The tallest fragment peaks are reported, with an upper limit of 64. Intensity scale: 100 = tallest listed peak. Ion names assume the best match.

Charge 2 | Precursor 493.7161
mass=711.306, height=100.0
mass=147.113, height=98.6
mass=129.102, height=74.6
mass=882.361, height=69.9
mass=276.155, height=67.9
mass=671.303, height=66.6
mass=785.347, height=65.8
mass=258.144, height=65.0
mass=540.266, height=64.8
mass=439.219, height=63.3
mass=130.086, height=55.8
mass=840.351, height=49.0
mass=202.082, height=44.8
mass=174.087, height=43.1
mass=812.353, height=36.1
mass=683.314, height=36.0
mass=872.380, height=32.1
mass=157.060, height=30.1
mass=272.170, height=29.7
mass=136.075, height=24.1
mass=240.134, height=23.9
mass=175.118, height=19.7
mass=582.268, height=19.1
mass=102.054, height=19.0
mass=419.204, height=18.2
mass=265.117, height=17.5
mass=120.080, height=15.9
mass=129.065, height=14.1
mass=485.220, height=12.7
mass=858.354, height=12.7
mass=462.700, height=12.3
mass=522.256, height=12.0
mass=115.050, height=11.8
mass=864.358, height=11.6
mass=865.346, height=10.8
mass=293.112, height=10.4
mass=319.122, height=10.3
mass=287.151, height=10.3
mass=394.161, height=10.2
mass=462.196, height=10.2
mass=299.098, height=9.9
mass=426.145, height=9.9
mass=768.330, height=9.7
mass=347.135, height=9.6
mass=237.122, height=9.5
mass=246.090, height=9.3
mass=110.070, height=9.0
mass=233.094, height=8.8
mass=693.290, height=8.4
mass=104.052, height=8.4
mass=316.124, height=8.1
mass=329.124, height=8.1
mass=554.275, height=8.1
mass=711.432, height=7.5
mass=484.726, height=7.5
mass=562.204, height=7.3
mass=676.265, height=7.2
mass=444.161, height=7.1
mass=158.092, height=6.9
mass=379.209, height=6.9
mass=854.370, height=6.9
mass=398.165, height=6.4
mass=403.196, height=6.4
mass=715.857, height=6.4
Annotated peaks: y1+ 147.113; y2+ 276.155; y3+ 439.219; y4+ 540.266; y5+ 671.303; y6+ 785.347; y7+ 872.380; b2+ 202.082; b3+ 316.124; y1-H2O+ 129.102; y1-NH3+ 130.086; y2-H2O+ 258.144; y4-H2O+ 522.256; y7-H2O+ 854.370; b3-NH3+ 299.098; a2+ 174.087; int(MT) 233.094; int(TY-CO) 237.122; int(NM) 246.090; int(TY) 265.117; int(YE) 293.112; int(NMT) 347.135; int(TYE) 394.161; imm. E 102.054; imm. M 104.052; imm. Y 136.075
Candidates:
1. NSNMTYEK [99%]
Modified residues: none; Formula: C40H63N11O16S; Error: +0.2 ppm; Explained intensity: 57%; Order taken from the database: none

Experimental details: The sample was digested using trypsin. MS used: Orbitrap Fusion Lumos.